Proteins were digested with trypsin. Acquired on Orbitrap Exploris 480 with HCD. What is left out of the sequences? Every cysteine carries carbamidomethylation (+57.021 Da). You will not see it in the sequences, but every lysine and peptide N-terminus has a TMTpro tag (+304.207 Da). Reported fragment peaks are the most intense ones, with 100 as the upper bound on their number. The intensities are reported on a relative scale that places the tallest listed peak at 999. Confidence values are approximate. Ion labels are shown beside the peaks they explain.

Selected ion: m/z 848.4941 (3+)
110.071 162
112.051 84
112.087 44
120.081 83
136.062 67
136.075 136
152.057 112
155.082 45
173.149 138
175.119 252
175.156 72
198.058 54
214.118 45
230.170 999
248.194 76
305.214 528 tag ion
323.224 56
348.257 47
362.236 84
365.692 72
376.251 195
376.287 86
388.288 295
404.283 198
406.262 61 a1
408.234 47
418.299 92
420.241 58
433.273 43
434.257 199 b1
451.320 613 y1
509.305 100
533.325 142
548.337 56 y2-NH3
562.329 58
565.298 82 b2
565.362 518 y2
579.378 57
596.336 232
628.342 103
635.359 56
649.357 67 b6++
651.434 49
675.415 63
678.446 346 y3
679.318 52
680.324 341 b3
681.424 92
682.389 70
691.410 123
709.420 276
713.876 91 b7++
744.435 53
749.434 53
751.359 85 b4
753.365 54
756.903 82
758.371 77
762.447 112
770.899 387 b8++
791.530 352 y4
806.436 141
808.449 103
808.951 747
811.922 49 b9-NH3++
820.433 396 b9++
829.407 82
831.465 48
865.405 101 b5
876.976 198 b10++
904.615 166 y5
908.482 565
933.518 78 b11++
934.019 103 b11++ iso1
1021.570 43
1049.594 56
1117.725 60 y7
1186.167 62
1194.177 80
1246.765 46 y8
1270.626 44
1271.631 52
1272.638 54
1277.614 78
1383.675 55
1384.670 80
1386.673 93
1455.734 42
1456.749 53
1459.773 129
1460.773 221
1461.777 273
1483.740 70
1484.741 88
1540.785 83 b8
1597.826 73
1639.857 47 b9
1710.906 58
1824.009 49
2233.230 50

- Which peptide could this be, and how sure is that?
  EMDANKENVILINK
ID confidence: 99%

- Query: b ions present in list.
  b1, b2, b3, b4, b5, b6, b7, b8, b9, b10 and b11.